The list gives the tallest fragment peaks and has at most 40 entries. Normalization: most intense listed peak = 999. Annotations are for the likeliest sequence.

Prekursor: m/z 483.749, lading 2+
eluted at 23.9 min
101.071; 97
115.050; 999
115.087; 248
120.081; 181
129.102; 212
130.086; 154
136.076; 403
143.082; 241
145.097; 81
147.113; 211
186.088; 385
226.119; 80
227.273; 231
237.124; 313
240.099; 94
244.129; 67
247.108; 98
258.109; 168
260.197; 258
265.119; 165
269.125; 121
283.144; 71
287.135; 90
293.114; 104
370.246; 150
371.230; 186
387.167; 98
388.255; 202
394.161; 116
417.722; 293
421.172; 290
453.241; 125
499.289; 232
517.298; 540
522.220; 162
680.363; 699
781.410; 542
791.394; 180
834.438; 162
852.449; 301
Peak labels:
y1: 147.11
y2: 260.20
y3: 388.26
y4: 517.30
y5: 680.36
y6: 781.41
y7: 852.45
b1: 115.05
b2: 186.09
b3: 287.14
y1-H2O: 129.10
y1-NH3: 130.09
y3-H2O: 370.25
y3-NH3: 371.23
y4-H2O: 499.29
y7-H2O: 834.44
y7-H2O^2: 417.72
b3-H2O: 269.13
TY-CO internal: 237.12
EQ-H2O internal: 240.10
TY-H2O internal: 247.11
EQ internal: 258.11
TY internal: 265.12
YE internal: 293.11
TYE internal: 394.16
YEQ internal: 421.17
TYEQ internal: 522.22
imm(Q): 101.07
imm(Y): 136.08
Proposed peptide: [+43.0058]-AATYEQIK
Conf.: 0.90
Monoisotopic mass: 965.4818 Da; Cleavages seen: 7 of 7; Measured neutral mass: 965.483 Da

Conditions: The digestion used trypsin. Tandem mass spectra were obtained by HCD.